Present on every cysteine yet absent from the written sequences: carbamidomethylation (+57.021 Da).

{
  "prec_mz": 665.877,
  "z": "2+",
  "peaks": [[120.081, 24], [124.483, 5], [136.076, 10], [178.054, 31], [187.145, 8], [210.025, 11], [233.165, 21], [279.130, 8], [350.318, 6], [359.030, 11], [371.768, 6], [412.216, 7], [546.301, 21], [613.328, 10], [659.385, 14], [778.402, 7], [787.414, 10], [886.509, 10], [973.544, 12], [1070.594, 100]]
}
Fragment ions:
| m/z | ion |
|---|---|
| 546.301 | y6 |
| 659.385 | y7 |
| 886.509 | y10 |
| 973.544 | y11 |
| 1070.594 | y12 |
| 233.165 | a2 |
| 120.081 | imm F |
Assignment: LFPSGGLLVSAGGR - 90%
Calculated mass: 1329.7405 Da | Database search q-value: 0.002 | Source protein: U3 small nucleolar RNA-associated protein 15 homolog (UTP15, Q8TED0) | Residues: 214-227 | Precursor neutral mass: 1329.739 Da | Specificity: one end was not made by the enzyme | Residues whose order the peaks leave open: L1-F2, G5-L7, V9-R14

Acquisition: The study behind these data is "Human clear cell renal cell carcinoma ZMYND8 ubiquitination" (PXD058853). Material from Homo sapiens was analysed. The study asks how the ubiquitin ligase adaptor SPOP modifies ZMYND8 in clear cell renal cell carcinoma and drives mTOR inhibitor resistance. For this dataset, tagged ZMYND8 was co-expressed with ubiquitin and SPOP in 293T cells and immunopurified (anti-HA or anti-Flag) to map ubiquitination sites. Recorded for this sample: strain: HEK293T; material: cell lysate immunoprecipitate; genotype: overexpression of tagged ZMYND8, ubiquitin and SPOP. Protease used: trypsin. Acquisition was done on LTQ Orbitrap Elite. The software merged each recognised isotope cluster into one peak at charge 1.